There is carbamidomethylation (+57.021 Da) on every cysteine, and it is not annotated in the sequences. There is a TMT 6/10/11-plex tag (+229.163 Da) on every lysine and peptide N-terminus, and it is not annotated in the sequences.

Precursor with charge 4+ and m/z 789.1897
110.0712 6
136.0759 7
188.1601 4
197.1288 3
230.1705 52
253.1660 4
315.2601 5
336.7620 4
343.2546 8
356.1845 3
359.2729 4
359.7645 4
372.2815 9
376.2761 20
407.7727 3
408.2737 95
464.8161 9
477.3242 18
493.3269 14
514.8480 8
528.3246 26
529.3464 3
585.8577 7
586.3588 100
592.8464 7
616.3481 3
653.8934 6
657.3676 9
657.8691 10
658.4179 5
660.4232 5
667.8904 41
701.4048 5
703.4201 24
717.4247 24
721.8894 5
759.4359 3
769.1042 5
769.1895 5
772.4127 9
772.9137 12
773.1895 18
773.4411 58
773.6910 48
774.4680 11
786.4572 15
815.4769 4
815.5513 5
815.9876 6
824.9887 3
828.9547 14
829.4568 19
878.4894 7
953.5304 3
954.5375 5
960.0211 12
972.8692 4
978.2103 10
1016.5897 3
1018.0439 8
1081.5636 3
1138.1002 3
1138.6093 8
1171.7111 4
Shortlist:
- LKDLGADYVLTEEELRM(ox)PETK (confidence 99%)
PTMs: oxidation on M17
Molecular formula: C131[13C]12H236N29[15N]3O44S
Calculated monoisotopic mass: 3152.7248 Da
Precursor mass error: +1.6 ppm
Cleavages seen: 11 of 20
Taxon: Mus musculus
Order taken from the database: K2-D3, A6-D7, L10-E13, E14-M17, P18-E19
Fragment annotation:
- 136.0759: imm Y
- 230.1705: cleaved tag
- 315.2601: a1
- 343.2546: b1
- 376.2761: y1
- 408.2737: b3++
- 464.8161: b4++
- 477.3242: y2
- 493.3269: b5++
- 586.3588: b7++
- 667.8904: b8++
- 703.4201: y4
- 717.4247: b9++
- 773.1895: precursor-CH4SO++++
- 773.4411: precursor-CH4SO++++ iso1
- 773.6910: precursor-CH4SO++++ iso2
- 786.4572: y5-CH4SO
- 953.5304: b13++
- 1171.7111: b7

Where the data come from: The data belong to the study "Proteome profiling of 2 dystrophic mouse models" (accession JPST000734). This one is from Mus musculus. The sample: strain: C57BL/6 background; material: tibialis anterior muscle; health: mixed: healthy and Duchenne muscular dystrophy models; time: 16 weeks of age; multiplexed genotypes: wild type, mdx, mdx52 (3 mice each); fraction: IEF fraction 40. Cleavage enzyme: trypsin. The instrument in this experiment was Q Exactive; ions were fragmented by HCD.